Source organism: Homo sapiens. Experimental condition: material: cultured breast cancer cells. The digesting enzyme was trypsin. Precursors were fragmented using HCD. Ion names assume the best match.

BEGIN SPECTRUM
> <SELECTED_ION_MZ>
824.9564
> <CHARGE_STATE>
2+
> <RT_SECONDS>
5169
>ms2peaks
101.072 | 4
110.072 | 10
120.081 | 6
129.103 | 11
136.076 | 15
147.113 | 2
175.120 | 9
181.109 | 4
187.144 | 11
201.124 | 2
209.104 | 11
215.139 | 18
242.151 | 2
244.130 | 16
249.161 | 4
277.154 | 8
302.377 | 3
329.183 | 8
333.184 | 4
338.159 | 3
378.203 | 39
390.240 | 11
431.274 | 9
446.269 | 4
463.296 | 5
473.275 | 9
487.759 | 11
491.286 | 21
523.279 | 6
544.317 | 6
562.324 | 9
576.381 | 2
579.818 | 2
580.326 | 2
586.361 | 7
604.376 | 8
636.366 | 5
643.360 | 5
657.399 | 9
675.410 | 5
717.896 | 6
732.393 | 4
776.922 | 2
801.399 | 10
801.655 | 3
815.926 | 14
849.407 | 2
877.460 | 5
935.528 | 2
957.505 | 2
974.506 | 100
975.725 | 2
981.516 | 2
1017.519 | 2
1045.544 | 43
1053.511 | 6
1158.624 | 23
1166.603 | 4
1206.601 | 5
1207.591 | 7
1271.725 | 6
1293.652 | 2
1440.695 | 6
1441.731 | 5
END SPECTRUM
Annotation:
mz,ion
175.120,y1 +R
431.274,y3 +KQ
643.360,y5 +PD
877.460,y7 +SF
974.506,y8 +P
487.759,y8++
1045.544,y9 +A
523.279,y9++
1158.624,y10 +L
579.818,y10++
1271.725,y11 +L
636.366,y11++
717.896,y12++ +Y
215.139,b2 +TL
378.203,b3 +Y
491.286,b4 +L
604.376,b5 +L
675.410,b6 +A
473.275,b4-H2O
586.361,b5-H2O
657.399,b6-H2O
187.144,a2
463.296,a4
576.381,a5
244.130,internal-DK
249.161,internal-LY-CO
277.154,internal-LY
390.240,internal-LYL
101.072,imm(Q)
120.081,imm(F)
136.076,imm(Y)
Putative peptide: TLYLLAPSFPDKQR
Confidence: very strong
Molecular formula: C77H121N19O21
Calculated monoisotopic mass: 1647.8984 Da
Intensity explained: 72%
Bonds covered: 9 of 13
Protein's organism: Homo sapiens
Measured neutral mass: 1647.898 Da
Order not fixed by the main ion series: T1-L2, S8-F9, P10-D11, K12-Q13